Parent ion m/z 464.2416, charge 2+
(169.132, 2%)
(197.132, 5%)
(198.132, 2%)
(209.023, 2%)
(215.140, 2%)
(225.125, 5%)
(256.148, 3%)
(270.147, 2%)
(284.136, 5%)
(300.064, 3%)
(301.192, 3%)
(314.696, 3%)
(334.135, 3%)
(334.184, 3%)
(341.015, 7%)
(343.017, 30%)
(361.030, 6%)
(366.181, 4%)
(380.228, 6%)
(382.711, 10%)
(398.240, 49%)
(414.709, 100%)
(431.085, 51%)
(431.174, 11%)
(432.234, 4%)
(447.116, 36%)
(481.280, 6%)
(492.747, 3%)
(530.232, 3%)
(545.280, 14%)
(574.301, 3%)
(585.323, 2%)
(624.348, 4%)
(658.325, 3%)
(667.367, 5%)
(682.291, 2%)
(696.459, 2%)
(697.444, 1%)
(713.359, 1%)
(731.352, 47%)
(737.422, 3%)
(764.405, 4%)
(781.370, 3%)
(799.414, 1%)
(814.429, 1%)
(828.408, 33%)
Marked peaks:
301.192,y_3 +PGK
398.240,y_4 +P
545.280,y_5 +M(ox)
731.352,y_6 +W
366.181,y_6^2
828.408,y_7 +P
414.709,y_7^2
197.132,b_2 +VP
781.370,b_7
380.228,y_4-H2O
481.280,y_5-CH4SO
334.184,y_6-CH4SO^2
764.405,y_7-CH4SO
382.711,y_7-CH4SO^2
169.132,a_2
431.174,internal-PWM(ox)
Proposed sequence: VPWM(ox)PPGK - 99%
Modifications: oxidation on M4 | Theoretical neutral mass: 926.4684 Da | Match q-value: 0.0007 | Measured neutral mass: 926.469 Da

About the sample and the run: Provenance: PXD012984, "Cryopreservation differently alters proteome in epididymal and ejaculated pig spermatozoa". The sample was taken from Sus scrofa domesticus. The sample: material: spermatozoa. Digestion was done with trypsin. What were the spectra measured on? TripleTOF 5600.